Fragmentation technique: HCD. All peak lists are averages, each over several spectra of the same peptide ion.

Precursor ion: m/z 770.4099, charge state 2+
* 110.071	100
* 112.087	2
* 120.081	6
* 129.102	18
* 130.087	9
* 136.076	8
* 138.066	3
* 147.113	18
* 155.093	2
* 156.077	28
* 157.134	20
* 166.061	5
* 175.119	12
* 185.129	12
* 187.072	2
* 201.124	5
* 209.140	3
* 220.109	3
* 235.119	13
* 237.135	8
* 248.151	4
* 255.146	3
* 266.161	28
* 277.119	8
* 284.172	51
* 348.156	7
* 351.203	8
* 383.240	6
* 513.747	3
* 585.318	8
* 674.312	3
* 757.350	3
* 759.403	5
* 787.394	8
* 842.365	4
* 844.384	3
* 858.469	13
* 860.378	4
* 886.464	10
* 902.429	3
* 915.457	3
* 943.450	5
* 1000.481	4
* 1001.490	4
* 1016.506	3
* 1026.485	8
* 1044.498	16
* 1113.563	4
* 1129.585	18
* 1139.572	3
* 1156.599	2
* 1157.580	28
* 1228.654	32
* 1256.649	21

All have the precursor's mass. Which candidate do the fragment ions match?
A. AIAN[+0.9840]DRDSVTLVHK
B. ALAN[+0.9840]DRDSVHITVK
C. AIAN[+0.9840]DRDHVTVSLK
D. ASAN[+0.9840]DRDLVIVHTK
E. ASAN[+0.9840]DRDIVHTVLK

Option: A; peptide: AIAN[+0.9840]DRDSVTLVHK.

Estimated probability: 0.99
Ion assignments: {"H immonium": 110.071, "R-NH3 immonium": 112.087, "y1-H2O": 129.102, "y1-NH3": 130.087, "y1": 147.113, "a2": 157.134, "b2": 185.129, "internal AN[+0.9840]": 187.072, "internal VT": 201.124, "internal VH-CO": 209.140, "internal VH": 237.135, "y2-H2O": 266.161, "y2": 284.172, "y3": 383.240, "b10-H2O++": 513.747, "y10++": 585.318, "b7": 757.350, "b8": 844.384, "a9": 915.457, "b9": 943.450, "a10": 1016.506, "b10-H2O": 1026.485, "b10": 1044.498, "a11": 1129.585, "b11-H2O": 1139.572, "b11": 1157.580, "a12": 1228.654, "b12": 1256.649}